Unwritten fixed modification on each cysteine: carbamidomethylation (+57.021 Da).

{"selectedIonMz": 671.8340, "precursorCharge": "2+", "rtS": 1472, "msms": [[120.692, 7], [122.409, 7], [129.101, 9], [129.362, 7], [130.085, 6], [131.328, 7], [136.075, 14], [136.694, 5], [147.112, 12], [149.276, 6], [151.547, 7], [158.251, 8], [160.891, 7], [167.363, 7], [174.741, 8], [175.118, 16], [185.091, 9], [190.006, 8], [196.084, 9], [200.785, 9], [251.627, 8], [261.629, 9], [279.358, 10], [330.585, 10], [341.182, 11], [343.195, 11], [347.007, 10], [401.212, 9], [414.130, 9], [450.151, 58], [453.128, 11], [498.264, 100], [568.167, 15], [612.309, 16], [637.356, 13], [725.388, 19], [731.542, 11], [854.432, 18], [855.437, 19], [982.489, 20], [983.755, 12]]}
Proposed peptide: GTTTQEINPPER
Confidence: 0.99
Theoretical neutral mass: 1341.6525 Da
Bonds covered: 7 of 11
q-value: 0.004
Organism: Saccharomyces cerevisiae
Precursor neutral mass: 1341.653 Da
Specificity: one end was not made by the enzyme
What each peak is:
m/z 175.118: y1
m/z 401.212: y3
m/z 498.264: y4
m/z 612.309: y5
m/z 725.388: y6
m/z 854.432: y7
m/z 982.489: y8
m/z 855.437: y7 13C

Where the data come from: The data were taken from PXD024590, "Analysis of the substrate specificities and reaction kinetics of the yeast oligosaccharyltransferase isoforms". Source organism: Saccharomyces cerevisiae. The study compares the two isoforms of the yeast oligosaccharyltransferase complex, containing either Ost3p or Ost6p, purified from engineered strains that express only one isoform. Mass spectrometry of the purified complexes measured glycosylation site occupancy (after EndoH treatment) and site-specific glycan profiles on the complex glycoproteins Stt3p, Wbp1p and Ost1p. Kinetic assays with synthetic peptides and lipid-linked oligosaccharides were done separately by UPLC. Sample conditions: strain: BY4742 derivative; material: purified oligosaccharyltransferase complex; genotype: OST3 complex only (ost6 deletion, OST3 overexpression, OST4-1D4 tag); extract: tryptic peptides, EndoH deglycosylated. Enzyme: trypsin. The mass spectrometer used was Q Exactive, with HCD as the fragmentation method.